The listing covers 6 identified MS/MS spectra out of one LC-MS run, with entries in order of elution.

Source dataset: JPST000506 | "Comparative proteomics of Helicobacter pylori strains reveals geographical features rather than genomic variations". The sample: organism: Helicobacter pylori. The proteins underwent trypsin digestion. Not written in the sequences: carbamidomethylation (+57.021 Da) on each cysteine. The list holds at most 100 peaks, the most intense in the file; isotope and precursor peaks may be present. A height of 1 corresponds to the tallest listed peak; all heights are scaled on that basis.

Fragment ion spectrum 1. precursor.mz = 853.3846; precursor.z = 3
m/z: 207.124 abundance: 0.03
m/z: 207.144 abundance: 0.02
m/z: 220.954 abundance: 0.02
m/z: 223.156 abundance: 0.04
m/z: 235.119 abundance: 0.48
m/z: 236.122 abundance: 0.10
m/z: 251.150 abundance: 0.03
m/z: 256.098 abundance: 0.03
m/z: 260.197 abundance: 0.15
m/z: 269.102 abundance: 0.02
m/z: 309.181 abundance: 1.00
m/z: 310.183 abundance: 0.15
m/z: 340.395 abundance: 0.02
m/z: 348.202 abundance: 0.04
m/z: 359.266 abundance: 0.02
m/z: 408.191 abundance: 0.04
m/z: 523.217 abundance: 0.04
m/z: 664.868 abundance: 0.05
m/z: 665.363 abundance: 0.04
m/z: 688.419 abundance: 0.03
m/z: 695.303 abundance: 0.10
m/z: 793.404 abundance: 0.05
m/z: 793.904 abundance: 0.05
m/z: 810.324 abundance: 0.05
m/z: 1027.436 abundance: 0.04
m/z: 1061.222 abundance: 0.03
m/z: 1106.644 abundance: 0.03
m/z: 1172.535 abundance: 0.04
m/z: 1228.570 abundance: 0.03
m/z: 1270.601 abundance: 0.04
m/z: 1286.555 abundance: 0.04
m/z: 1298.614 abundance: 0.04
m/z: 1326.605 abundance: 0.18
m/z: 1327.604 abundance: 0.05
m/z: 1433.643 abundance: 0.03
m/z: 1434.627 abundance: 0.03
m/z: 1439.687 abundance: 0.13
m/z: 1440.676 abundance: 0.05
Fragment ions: b2 235.12, y6 695.30, b2 iso1 236.12, y7 810.32, b3 348.20, y4 523.22, y11 1286.56, y3 408.19, a2 207.12
Shortlist:
- PHIQSSHSNHFDFTLDTADCTK	fairly high, 90%
Modifications: only the fixed ones
Precursor mass error: +1.1 ppm

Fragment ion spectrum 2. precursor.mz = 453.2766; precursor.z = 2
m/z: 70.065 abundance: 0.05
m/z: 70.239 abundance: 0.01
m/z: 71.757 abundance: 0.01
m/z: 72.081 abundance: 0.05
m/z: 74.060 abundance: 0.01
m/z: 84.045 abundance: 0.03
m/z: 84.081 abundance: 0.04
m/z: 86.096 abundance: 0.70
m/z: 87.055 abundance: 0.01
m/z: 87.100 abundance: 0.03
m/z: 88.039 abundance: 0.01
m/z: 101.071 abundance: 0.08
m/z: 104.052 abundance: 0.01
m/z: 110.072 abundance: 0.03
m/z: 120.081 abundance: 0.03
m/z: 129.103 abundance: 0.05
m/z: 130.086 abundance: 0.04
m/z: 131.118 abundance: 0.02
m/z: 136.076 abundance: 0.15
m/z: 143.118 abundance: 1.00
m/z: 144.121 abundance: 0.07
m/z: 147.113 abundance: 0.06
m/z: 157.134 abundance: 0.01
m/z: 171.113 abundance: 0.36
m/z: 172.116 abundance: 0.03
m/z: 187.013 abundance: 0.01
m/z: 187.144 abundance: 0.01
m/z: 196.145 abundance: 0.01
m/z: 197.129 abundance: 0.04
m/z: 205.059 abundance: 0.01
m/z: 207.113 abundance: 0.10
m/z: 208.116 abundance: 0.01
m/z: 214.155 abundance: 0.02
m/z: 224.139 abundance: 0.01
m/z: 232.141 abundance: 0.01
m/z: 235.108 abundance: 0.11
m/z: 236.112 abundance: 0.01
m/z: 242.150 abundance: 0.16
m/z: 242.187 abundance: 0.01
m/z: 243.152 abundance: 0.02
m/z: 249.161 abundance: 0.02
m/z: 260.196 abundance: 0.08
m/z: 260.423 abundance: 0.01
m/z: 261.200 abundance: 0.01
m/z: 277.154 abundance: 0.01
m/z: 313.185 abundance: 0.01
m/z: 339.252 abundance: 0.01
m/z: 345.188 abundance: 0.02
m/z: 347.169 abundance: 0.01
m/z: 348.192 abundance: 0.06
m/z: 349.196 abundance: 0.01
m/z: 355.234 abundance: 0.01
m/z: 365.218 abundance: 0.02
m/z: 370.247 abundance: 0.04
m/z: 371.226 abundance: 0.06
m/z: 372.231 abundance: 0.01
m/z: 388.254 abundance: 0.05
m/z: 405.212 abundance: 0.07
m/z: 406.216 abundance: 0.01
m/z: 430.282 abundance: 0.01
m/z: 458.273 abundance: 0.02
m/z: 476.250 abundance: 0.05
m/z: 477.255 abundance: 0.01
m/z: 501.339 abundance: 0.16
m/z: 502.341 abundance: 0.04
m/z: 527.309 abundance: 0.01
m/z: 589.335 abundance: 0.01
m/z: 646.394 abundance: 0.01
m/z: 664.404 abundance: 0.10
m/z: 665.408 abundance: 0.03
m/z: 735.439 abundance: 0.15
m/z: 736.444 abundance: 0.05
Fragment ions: a2 143.12, imm(L/I) 86.10, b2 171.11, b3 242.15, y4 501.34, y6 735.44, imm(Y) 136.08, internal AY 235.11, internal AY-CO 207.11, y5 664.40, y2 260.20, imm(Q) 101.07, a2 iso1 144.12, b4 405.21, y3-NH3 371.23, y1 147.11, internal LAY 348.19, y6 iso1 736.44, internal AYLQ 476.25, y1-H2O 129.10, y3 388.25, y1-NH3 130.09, imm(K-NH3) 84.08, y3-H2O 370.25, y4 iso1 502.34, imm(L/I) iso1 87.10, imm(Q-NH3) 84.05, y5 iso1 665.41, b2 iso1 172.12, b3 iso1 243.15, a3 214.16, internal YL-CO 249.16, internal YL 277.15, y2-H2O 242.19, internal AY iso1 236.11, internal LQI 355.23, internal AYLQ iso1 477.26, b4 iso1 406.22, y2 iso1 261.20, y3-NH3 iso1 372.23, internal LAY iso1 349.20, internal AY-CO iso1 208.12, b3-H2O 224.14
Shortlist:
- GLAYLQIK	high, 99%
Modifications: none
Precursor mass error: +0.5 ppm

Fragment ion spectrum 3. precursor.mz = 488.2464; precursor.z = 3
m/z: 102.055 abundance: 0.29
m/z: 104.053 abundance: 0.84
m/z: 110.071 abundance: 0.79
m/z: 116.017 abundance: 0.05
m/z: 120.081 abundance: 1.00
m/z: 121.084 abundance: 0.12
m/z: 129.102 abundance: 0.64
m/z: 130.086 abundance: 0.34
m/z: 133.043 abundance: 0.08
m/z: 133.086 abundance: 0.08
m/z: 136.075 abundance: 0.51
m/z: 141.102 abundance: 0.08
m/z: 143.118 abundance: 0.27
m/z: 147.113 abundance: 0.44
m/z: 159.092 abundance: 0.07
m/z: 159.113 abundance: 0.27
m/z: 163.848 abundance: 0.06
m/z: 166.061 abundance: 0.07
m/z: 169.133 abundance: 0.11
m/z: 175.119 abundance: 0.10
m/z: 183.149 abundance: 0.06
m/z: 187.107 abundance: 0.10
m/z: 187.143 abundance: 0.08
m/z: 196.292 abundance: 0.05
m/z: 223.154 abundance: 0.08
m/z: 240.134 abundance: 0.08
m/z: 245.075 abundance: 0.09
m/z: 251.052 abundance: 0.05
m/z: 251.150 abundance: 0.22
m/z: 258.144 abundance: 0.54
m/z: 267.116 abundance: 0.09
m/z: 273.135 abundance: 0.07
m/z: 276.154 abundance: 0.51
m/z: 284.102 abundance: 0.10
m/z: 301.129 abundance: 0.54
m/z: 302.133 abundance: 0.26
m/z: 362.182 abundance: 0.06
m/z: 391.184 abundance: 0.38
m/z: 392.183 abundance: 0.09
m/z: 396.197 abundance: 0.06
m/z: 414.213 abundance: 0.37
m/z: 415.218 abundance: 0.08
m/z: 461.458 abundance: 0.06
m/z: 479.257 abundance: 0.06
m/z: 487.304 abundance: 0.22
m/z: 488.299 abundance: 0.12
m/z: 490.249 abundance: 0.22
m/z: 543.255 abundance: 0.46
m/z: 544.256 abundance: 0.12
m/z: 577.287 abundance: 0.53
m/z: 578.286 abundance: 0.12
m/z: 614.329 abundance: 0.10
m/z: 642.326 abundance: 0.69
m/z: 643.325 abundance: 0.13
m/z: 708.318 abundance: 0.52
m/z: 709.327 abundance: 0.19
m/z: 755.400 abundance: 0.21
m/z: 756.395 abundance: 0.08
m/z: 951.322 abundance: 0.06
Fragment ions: imm(M) 104.05, imm(H) 110.07, b5 642.33, y1-H2O 129.10, y2-H2O 258.14, b2 301.13, y5 577.29, y6 708.32, y2 276.15, imm(Y) 136.08, b4 543.26, y1 147.11, y3 391.18, b3 414.21, y1-NH3 130.09, imm(E) 102.06, internal SV-CO 159.11, internal SVD 302.13, internal HL 251.15, y4 490.25, b6 755.40, y6 iso1 709.33, b5 iso1 643.33, y5 iso1 578.29, b4 iso1 544.26, internal SV 187.11, a5 614.33, internal DE 245.08, internal HL-CO 223.15, b3 iso1 415.22, a2 273.14, b3-H2O 396.20, internal HLEV 479.26
Shortlist:
- YHLEVLMSVDEK	high, 99%
Modifications: none
Precursor mass error: +0.0 ppm

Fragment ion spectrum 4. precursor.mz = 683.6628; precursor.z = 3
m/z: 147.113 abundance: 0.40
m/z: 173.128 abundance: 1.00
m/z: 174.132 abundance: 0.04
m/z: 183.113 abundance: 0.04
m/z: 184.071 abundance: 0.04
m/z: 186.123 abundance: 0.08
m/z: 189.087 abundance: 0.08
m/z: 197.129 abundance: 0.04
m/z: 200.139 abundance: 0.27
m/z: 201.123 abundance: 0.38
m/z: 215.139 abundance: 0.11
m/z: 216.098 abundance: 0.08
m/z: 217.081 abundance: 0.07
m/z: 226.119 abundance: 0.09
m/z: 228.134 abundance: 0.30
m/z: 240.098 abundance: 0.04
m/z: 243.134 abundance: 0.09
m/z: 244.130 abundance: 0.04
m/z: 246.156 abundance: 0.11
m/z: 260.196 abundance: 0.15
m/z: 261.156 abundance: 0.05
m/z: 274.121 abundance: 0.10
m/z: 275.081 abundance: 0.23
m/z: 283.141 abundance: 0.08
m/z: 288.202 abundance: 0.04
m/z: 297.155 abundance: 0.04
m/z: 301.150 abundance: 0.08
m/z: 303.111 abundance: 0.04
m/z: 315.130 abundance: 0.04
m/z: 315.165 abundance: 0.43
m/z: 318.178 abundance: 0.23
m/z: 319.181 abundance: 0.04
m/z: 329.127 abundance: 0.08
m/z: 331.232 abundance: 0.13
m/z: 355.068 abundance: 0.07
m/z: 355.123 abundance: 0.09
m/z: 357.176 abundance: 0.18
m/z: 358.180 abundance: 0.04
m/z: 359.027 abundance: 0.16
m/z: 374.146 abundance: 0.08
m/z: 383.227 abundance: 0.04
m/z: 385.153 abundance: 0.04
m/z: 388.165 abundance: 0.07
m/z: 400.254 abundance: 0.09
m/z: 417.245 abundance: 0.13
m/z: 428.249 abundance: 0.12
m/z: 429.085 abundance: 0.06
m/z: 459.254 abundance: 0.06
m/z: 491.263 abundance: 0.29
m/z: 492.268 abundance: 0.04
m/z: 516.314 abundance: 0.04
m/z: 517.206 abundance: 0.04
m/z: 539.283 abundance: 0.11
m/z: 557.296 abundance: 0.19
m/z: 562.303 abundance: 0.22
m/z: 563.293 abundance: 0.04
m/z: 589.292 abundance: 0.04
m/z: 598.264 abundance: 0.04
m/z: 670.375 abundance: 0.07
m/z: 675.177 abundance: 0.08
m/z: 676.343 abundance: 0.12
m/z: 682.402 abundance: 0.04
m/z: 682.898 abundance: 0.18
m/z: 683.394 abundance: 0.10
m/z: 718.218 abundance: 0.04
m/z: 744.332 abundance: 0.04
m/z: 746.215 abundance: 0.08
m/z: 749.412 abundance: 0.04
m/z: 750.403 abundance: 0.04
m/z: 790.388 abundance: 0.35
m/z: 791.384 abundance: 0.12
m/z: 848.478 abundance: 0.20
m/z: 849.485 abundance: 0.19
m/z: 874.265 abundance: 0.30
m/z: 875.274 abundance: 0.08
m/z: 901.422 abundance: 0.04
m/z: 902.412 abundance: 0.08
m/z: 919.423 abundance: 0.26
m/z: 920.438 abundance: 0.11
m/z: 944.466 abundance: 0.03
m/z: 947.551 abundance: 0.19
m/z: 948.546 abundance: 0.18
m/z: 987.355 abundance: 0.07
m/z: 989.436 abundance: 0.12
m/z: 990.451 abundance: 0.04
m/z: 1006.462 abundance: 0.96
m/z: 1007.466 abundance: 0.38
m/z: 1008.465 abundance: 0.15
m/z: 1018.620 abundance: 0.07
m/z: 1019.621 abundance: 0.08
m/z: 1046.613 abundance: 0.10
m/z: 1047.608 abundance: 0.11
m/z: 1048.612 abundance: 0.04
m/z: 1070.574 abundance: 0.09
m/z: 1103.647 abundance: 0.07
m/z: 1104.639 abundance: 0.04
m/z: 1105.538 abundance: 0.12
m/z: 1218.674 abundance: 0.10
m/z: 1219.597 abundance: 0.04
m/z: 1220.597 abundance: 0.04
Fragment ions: a2 173.13, y9 1006.46, b3 315.17, y1 147.11, y9 iso1 1007.47, b2 201.12, y7 790.39, internal LN 228.13, y4 491.26, internal LN-CO 200.14, y8 919.42, internal CN 275.08, y5 562.30, b5 557.30, internal NIE 357.18, y9 iso2 1008.47, y2 260.20, y3 331.23, y7 iso1 791.38, y6 676.34, b4 428.25, y10 1105.54, y9-NH3 989.44, internal IE-CO 215.14, b5-H2O 539.28, internal LC 274.12, a4 400.25, internal IE 243.13, y8-NH3 902.41, internal NVS-H2O 283.14, internal SE-CO 189.09, internal CNV 374.15, internal NVS 301.15, internal LCN 388.17, internal SE 217.08, b6 670.38, b2-H2O 183.11, internal ACA 303.11, y8-H2O 901.42, internal NIE iso1 358.18, a2 iso1 174.13, y4 iso1 492.27, internal ELCN 517.21, b3-H2O 297.16, b8 944.47
Shortlist:
- SLNIELCNVSENNACALK	high, 99%
Modifications: only the fixed ones
Precursor mass error: -0.1 ppm

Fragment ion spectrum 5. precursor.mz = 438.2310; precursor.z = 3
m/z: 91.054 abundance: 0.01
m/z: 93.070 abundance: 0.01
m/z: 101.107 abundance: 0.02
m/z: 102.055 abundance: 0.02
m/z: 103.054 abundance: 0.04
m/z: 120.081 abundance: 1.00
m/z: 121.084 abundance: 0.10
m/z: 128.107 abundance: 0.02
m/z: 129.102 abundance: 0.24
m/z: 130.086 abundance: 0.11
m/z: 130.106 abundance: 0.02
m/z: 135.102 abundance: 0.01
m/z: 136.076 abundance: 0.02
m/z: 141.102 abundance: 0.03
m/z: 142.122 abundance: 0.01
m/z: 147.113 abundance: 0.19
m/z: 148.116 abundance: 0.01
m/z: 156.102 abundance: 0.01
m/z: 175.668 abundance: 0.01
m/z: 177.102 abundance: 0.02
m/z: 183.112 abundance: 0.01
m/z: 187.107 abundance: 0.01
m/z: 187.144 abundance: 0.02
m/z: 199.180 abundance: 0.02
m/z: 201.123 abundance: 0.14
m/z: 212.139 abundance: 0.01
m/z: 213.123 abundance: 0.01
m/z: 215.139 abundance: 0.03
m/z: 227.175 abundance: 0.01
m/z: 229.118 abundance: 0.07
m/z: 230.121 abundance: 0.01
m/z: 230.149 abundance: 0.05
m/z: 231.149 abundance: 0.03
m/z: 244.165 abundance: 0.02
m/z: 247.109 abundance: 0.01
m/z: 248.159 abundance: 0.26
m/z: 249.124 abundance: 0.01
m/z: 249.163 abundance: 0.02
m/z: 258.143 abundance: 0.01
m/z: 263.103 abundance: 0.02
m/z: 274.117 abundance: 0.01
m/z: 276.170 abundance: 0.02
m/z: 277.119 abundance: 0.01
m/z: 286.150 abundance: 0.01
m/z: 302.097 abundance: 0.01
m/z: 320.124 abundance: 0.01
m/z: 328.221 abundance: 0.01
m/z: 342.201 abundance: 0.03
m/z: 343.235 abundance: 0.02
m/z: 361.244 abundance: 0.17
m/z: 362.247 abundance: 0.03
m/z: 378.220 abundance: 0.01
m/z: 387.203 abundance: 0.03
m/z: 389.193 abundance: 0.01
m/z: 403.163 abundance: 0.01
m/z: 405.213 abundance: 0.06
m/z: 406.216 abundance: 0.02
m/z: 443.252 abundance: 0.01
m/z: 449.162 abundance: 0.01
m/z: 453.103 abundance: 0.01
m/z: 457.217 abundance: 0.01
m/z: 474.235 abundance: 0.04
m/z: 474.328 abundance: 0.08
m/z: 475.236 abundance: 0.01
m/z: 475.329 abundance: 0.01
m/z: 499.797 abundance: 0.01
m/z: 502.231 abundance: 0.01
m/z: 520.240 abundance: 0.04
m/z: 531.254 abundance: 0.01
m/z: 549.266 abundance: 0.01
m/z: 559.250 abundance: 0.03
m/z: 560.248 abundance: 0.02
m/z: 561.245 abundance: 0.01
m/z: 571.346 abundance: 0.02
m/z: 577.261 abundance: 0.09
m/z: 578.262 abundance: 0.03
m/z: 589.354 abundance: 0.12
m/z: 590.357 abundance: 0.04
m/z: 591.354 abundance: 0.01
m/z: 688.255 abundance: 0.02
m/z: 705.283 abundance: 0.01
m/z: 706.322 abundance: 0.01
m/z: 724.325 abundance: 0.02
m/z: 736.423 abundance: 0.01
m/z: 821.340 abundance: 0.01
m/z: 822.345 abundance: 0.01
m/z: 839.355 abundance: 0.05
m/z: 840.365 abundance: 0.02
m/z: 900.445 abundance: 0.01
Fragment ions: imm(F) 120.08, y2 248.16, y1-H2O 129.10, y1 147.11, y3 361.24, internal DI-CO 201.12, y5 589.35, y1-NH3 130.09, imm(F) iso1 121.08, b5 577.26, y4 474.33, internal DI 229.12, b3 405.21, b7 839.36, y2-H2O 230.15, b4 520.24, y5 iso1 590.36, internal LT 215.14, y3 iso1 362.25, b5 iso1 578.26, internal DIL 342.20, b5-H2O 559.25, b3-H2O 387.20, internal IL-CO 199.18, y2 iso1 249.16, y1-H2O iso1 130.11, b7 iso1 840.37, imm(E) 102.06, b2 276.17, y3-H2O 343.24, internal LT-CO 187.14, a1 101.11, y5-H2O 571.35, b3 iso1 406.22, b6 724.33, internal FD 263.10, y4 iso1 475.33, internal IL 227.18, internal DGF 320.12, a5 549.27, internal DILT 443.25, b7-H2O 821.34, b7-H2O iso1 822.35, internal FE 277.12, internal ILT 328.22, b4-H2O 502.23, y6 736.42, internal DI iso1 230.12, internal EDG 302.10, b6-H2O 706.32, y1 iso1 148.12, internal FE-CO 249.12
Shortlist:
- KFEDGFDILTK	high, 99%
Modifications: none
Precursor mass error: +0.1 ppm

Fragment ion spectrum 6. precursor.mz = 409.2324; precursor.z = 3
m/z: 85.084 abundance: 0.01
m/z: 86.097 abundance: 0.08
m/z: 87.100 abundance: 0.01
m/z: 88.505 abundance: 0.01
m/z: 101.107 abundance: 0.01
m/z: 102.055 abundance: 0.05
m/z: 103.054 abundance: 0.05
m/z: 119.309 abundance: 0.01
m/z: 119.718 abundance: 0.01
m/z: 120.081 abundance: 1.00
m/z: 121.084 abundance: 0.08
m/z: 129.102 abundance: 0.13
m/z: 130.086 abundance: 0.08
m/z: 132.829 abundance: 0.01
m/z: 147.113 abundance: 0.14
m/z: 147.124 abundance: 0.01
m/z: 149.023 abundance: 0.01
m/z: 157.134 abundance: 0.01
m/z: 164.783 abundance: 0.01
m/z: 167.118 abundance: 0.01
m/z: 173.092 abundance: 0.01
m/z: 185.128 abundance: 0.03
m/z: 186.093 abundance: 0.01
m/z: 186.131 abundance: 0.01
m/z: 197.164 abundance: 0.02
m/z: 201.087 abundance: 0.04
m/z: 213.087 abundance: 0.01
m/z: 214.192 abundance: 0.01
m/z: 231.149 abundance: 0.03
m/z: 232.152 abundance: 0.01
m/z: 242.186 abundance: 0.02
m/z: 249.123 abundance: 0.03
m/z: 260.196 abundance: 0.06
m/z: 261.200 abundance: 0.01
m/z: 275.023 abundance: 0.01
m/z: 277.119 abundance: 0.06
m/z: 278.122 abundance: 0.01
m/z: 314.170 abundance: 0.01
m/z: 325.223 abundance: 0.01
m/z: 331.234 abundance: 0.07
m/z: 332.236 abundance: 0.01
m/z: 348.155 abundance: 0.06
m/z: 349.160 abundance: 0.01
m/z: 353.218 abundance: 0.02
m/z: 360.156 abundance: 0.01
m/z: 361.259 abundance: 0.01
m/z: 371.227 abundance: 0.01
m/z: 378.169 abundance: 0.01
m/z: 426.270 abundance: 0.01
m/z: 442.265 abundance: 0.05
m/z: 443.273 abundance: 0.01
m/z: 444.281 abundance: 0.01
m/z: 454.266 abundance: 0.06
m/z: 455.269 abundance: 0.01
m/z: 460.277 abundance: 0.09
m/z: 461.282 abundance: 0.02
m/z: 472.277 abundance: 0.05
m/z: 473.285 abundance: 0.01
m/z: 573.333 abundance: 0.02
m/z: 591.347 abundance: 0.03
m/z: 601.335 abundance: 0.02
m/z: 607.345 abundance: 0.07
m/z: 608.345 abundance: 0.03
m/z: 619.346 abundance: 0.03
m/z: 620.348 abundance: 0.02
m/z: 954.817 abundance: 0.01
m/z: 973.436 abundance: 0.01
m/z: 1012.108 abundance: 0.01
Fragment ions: imm(F) 120.08, y1 147.11, y1-H2O 129.10, y4 460.28, y1-NH3 130.09, imm(L/I) 86.10, imm(F) iso1 121.08, y3 331.23, y5 607.35, internal FEA 348.16, b4-H2O 454.27, internal FE 277.12, y2 260.20, y4-H2O 442.27, b4 472.28, imm(E) 102.06, internal EA 201.09, internal AL 185.13, y5 iso1 608.35, b5 619.35, internal TF 249.12, a5 591.35, y4 iso1 461.28, b5 iso1 620.35, b5-H2O 601.34, b2 242.19, b3-H2O 353.22, y3 iso1 332.24, a2 214.19, y2 iso1 261.20, internal AL-CO 157.13, b3 371.23, internal FE iso1 278.12, b4-H2O iso1 455.27, a4 444.28, a1 101.11, internal FEA iso1 349.16, internal ETF-H2O 360.16, internal EAL 314.17, internal EA-CO 173.09, internal ETF 378.17, imm(L/I) iso1 87.10, internal AL iso1 186.13
Shortlist:
- KIETFFEALK	high, 99%
Modifications: none
Precursor mass error: -0.0 ppm